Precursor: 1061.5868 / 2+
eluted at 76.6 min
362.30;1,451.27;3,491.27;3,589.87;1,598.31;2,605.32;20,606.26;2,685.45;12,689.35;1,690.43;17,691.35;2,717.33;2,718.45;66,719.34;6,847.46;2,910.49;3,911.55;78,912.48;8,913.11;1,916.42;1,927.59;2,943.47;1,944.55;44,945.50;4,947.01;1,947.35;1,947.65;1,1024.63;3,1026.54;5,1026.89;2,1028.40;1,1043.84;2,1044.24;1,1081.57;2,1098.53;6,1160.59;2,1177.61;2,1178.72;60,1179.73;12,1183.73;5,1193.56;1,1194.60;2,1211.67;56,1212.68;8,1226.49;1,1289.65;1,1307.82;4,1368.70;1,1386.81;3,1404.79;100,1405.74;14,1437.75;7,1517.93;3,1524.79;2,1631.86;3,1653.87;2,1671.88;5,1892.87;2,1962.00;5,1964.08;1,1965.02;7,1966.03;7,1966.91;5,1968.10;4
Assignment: [TMTpro]-GENIPEPGIPESFK[TMTpro]
Match probability: 0.99
Modified residues: a TMTpro tag on the N-terminus and a TMTpro tag on K14
Molecular formula: C84[13C]14H154N18[15N]4O29
Error: -0.6 ppm
Bond coverage: 11 of 13
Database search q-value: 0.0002
Residues whose order the peaks leave open: P7-G8, P10-E11
Labelled peaks: {"b1": 362.30, "y1": 451.27, "b2": 491.27, "y2": 598.31, "b3": 605.32, "b3+i": 606.26, "y3": 685.45, "a4": 690.43, "b4": 718.45, "b4+i": 719.34, "y5": 911.55, "y5+i": 912.48, "b6": 944.55, "b6+i": 945.50, "y6": 1024.63, "b8": 1098.53, "y8-H2O": 1160.59, "y8": 1178.72, "y8+i": 1179.73, "a9": 1183.73, "b9-NH3": 1194.60, "b9": 1211.67, "b9+i": 1212.68, "y9": 1307.82, "y10-H2O": 1386.81, "y10": 1404.79, "y10+i": 1405.74, "b11": 1437.75, "y11": 1517.93, "b12": 1524.79, "y12": 1631.86, "b13-H2O": 1653.87, "b13": 1671.88}

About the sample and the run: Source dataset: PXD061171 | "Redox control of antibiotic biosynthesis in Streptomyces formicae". The biological source of the sample is Streptomyces formicae. Experimental condition: material: whole-cell biomass; medium: SFM agar; time: 5 days growth. The proteins underwent trypsin digestion. Spectra from Orbitrap Eclipse, fragmentation method CID. The fragment scans are low resolution (about ±0.5 m/z).